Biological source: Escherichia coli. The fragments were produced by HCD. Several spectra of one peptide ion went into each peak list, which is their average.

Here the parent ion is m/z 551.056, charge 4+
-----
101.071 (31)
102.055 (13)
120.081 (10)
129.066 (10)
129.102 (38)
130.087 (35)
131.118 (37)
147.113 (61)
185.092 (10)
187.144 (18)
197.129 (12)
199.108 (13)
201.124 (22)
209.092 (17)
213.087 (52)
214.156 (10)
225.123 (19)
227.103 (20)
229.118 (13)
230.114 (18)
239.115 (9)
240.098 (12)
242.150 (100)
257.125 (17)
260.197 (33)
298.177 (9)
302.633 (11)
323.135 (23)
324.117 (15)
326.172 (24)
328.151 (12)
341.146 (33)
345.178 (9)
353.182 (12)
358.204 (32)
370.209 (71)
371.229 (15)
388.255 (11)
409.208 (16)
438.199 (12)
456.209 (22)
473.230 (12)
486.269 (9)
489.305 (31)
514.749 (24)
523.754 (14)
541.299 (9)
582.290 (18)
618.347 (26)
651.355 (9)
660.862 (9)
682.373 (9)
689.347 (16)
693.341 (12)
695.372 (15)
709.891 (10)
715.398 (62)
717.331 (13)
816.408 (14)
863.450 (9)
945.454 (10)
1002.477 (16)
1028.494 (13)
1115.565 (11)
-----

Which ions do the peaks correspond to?
y1 +K 147.11, y2 +L 260.20, y3 +Q 388.26, y4 +T 489.31, y5 +E 618.35, y6 +P 715.40, y6^2+ 358.20, b2 +LQ 242.15, b3 +Q 370.21, b5 +PD 582.29, b6 +I 695.37, y1-H2O 129.10, y1-NH3 130.09, y3-NH3 371.23, b2-NH3 225.12, b3-NH3 353.18, b9-H2O 1028.49, a2 214.16, int(PD-CO) 185.09, int(PE-CO) 199.11, int(DI-CO) 201.12, int(PE-H2O) 209.09, int(PD) 213.09, int(PE) 227.10, int(DI) 229.12, int(TQ) 230.11, int(QQ) 257.13, int(PDI) 326.17, int(PET) 328.15, int(QPD) 341.15, int(PETQ) 456.21, imm(Q) 101.07, imm(E) 102.06

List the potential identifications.
LQQPDIVETLITLPETQLK with a sodium ion in place of a proton (+21.982 Da) (unlocalised) (0.99)